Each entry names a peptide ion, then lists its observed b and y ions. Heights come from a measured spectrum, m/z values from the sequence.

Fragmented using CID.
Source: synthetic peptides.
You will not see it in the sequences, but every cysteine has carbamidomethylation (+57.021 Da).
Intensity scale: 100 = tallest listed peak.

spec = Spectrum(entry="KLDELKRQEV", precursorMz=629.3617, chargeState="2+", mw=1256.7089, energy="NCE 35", data=[(1140.637,1,"b9"),(1129.621,12,"y9"),(1016.537,30,"y8"),(1011.595,1,"b8"),(901.510,39,"y7"),(883.536,15,"b7"),(772.468,24,"y6"),(727.435,12,"b6"),(659.383,27,"y5"),(599.340,15,"b5"),(570.822,100,"b9++"),(565.314,96,"y9++"),(531.289,36,"y4"),(508.772,38,"y8++"),(506.301,20,"b8++"),(486.256,6,"b4"),(451.259,9,"y7++"),(442.272,8,"b7++"),(386.737,5,"y6++"),(375.187,2,"y3"),(364.221,1,"b6++"),(357.213,20,"b3"),(330.195,1,"y5++"),(300.174,3,"b5++"),(242.186,6,"b2")])

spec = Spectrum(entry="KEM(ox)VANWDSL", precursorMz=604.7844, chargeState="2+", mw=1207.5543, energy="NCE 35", data=[(1080.467,1,"y9"),(1077.467,12,"b9"),(990.435,42,"b8"),(951.424,3,"y8"),(875.408,32,"b7"),(804.389,8,"y7"),(705.320,19,"y6"),(689.329,32,"b6"),(634.283,26,"y5"),(575.286,46,"b5"),(539.237,100,"b9++"),(520.240,26,"y4"),(504.249,34,"b4"),(495.721,10,"b8++"),(438.208,3,"b7++"),(405.180,10,"b3"),(345.168,1,"b6++"),(334.161,8,"y3"),(288.147,2,"b5++"),(258.145,1,"b2"),(219.134,19,"y2")])

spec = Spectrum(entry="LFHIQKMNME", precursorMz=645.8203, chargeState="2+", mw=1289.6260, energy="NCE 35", data=[(1177.549,1,"y9"),(1143.580,8,"b9"),(1030.481,13,"y8"),(1012.540,20,"b8"),(898.497,7,"b7"),(893.422,22,"y7"),(780.338,19,"y6"),(767.456,7,"b6"),(652.279,3,"y5"),(639.361,8,"b5"),(589.278,28,"y9++"),(572.294,53,"b9++"),(524.184,10,"y4"),(515.744,100,"y8++"),(511.303,15,"b4"),(447.215,3,"y7++"),(398.219,23,"b3"),(393.144,3,"y3"),(390.673,3,"y6++"),(384.232,4,"b6++"),(320.184,1,"b5++"),(279.101,15,"y2"),(261.160,5,"b2")])

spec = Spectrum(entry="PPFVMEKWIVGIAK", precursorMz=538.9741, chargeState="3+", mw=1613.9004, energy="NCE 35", data=[(1284.681,1,"b11"),(1273.734,1,"y11"),(1227.659,1,"b10"),(1174.665,1,"y10"),(1128.591,1,"b9"),(1043.625,1,"y9"),(1015.507,1,"b8"),(914.582,2,"y8"),(829.428,51,"b7"),(786.487,45,"y7"),(759.431,100,"y13++"),(734.905,12,"b13++"),(710.905,19,"y12++"),(701.333,33,"b6"),(699.386,12,"b12++"),(642.844,5,"b11++"),(637.370,10,"y11++"),(614.333,6,"b10++"),(600.408,61,"y6"),(587.836,3,"y10++"),(572.290,13,"b5"),(564.799,8,"b9++"),(522.316,10,"y9++"),(508.257,22,"b8++"),(487.324,52,"y5"),(457.795,7,"y8++"),(441.250,8,"b4"),(415.217,1,"b7++"),(393.747,15,"y7++"),(388.255,17,"y4"),(342.181,3,"b3"),(331.234,1,"y3"),(244.166,1,"y5++"),(218.150,6,"y2"),(195.113,1,"b2")])

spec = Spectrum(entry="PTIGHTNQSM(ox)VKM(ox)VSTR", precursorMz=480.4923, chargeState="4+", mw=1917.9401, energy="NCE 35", data=[(1182.557,1,"b11"),(1083.489,1,"b10"),(1070.533,1,"y9"),(983.501,1,"y8"),(936.453,1,"b9"),(911.451,1,"y16++"),(849.421,2,"b8"),(836.466,1,"y7"),(804.385,10,"y14++"),(775.874,1,"y13++"),(737.397,3,"y6"),(729.347,1,"b13++"),(721.363,1,"b7"),(707.345,15,"y12++"),(656.821,26,"y11++"),(655.830,19,"b12++"),(609.302,28,"y5"),(607.970,96,"y16+++"),(607.320,7,"b6"),(599.800,8,"y10++"),(591.782,12,"b11++"),(582.283,8,"b16+++"),(574.287,100,"y15+++"),(548.601,5,"b15+++"),(542.248,8,"b10++"),(519.590,7,"b14+++"),(517.585,5,"y13+++"),(506.272,15,"b5"),(492.254,5,"y8++"),(471.899,96,"y12+++"),(462.267,46,"y4"),(438.216,10,"y11+++"),(437.556,16,"b12+++"),(425.214,9,"b8++"),(418.737,5,"y7++"),(400.202,5,"y10+++"),(369.213,6,"b4"),(369.202,6,"y6++"),(363.199,11,"y3"),(361.185,5,"b7++"),(357.516,4,"y9+++"),(312.192,4,"b3"),(305.155,6,"y5++"),(304.164,6,"b6++"),(276.167,3,"y2"),(253.640,3,"b5++"),(246.471,7,"y6+++"),(231.637,1,"y4++"),(199.108,14,"b2"),(182.103,1,"y3++"),(175.119,6,"y1")])

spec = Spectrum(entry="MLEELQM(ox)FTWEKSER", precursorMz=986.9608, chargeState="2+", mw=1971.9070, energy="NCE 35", data=[(1798.803,16,"b14"),(1728.790,2,"y13"),(1669.760,4,"b13"),(1599.747,10,"y12"),(1582.728,8,"b12"),(1470.705,28,"y11"),(1454.633,19,"b11"),(1357.620,80,"y10"),(1325.590,9,"b10"),(1229.562,87,"y9"),(1139.511,12,"b9"),(1082.526,100,"y8"),(1038.464,5,"b8"),(935.458,79,"y7"),(921.441,49,"y14++"),(899.905,7,"b14++"),(891.395,17,"b7"),(864.898,80,"y13++"),(835.384,28,"b13++"),(834.410,92,"y6"),(800.377,76,"y12++"),(791.868,23,"b12++"),(744.360,27,"b6"),(735.856,48,"y11++"),(679.314,16,"y10++"),(648.331,70,"y5"),(616.301,29,"b5"),(615.285,11,"y9++"),(541.767,4,"y8++"),(519.289,67,"y4"),(503.217,31,"b4"),(468.233,3,"y7++"),(391.194,51,"y3"),(374.174,13,"b3"),(304.162,13,"y2")])

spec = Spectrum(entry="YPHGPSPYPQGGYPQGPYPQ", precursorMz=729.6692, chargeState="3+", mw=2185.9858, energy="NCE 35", data=[(1626.734,1,"b15"),(1498.675,1,"b14"),(1401.622,1,"b13"),(1288.596,1,"y12"),(1238.559,1,"b12"),(1191.543,1,"y11"),(1181.537,1,"b11"),(1124.516,1,"b10"),(1063.484,1,"y10"),(1020.966,3,"b19++"),(1012.469,1,"y19++"),(1006.463,1,"y9"),(996.457,1,"b9"),(972.439,100,"b18++"),(963.942,4,"y18++"),(949.441,1,"y8"),(899.405,1,"b8"),(842.381,3,"b16++"),(813.870,7,"b15++"),(786.378,2,"y7"),(749.841,1,"b14++"),(736.341,1,"b7"),(701.315,5,"b13++"),(689.325,1,"y6"),(639.289,2,"b6"),(619.783,1,"b12++"),(562.762,2,"b10++"),(561.267,2,"y5"),(504.245,1,"y4"),(498.732,1,"b9++"),(455.204,1,"b4"),(450.206,1,"b8++"),(407.193,1,"y3"),(398.182,1,"b3"),(368.674,1,"b7++"),(320.148,1,"b6++"),(261.123,1,"b2"),(244.129,8,"y2"),(228.106,1,"b4++")])

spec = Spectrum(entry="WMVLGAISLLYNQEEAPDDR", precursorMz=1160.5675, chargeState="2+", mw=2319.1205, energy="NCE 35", data=[(1903.940,3,"y17"),(1818.909,40,"b16"),(1790.856,14,"y16"),(1747.872,25,"b15"),(1733.834,4,"y15"),(1662.797,18,"y14"),(1618.830,13,"b14"),(1549.713,62,"y13"),(1489.787,10,"b13"),(1462.681,22,"y12"),(1361.729,7,"b12"),(1349.597,65,"y11"),(1247.686,19,"b11"),(1236.513,100,"y10"),(1084.622,28,"b10"),(1073.449,68,"y9"),(1067.528,8,"y19++"),(1002.008,3,"y18++"),(971.538,22,"b9"),(959.406,17,"y8"),(952.473,5,"y17++"),(867.421,1,"y15++"),(858.454,11,"b8"),(831.348,20,"y7"),(775.360,1,"y13++"),(771.422,20,"b7"),(702.305,17,"y6"),(675.302,1,"y11++"),(658.338,9,"b6"),(587.301,2,"b5"),(573.263,41,"y5"),(530.280,2,"b4"),(502.226,76,"y4"),(417.195,4,"b3"),(405.173,1,"y3")])

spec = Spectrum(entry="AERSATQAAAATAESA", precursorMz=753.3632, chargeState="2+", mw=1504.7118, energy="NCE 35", data=[(1305.639,1,"y14"),(1200.597,1,"b13"),(1149.538,1,"y13"),(1129.560,19,"b12"),(1062.506,2,"y12"),(1028.512,4,"b11"),(991.469,4,"y11"),(957.475,48,"b10"),(890.421,9,"y10"),(886.438,35,"b9"),(815.401,16,"b8"),(762.363,1,"y9"),(744.363,100,"b7"),(717.845,26,"y15++"),(708.839,77,"b15++"),(691.326,63,"y8"),(665.323,5,"b14++"),(653.323,12,"y14++"),(620.289,24,"y7"),(616.305,11,"b6"),(600.802,4,"b13++"),(565.283,8,"b12++"),(549.251,25,"y6"),(515.257,7,"b5"),(479.241,6,"b10++"),(478.214,3,"y5"),(444.220,5,"b4"),(408.204,1,"b8++"),(377.167,5,"y4"),(357.188,2,"b3"),(306.130,1,"y3")])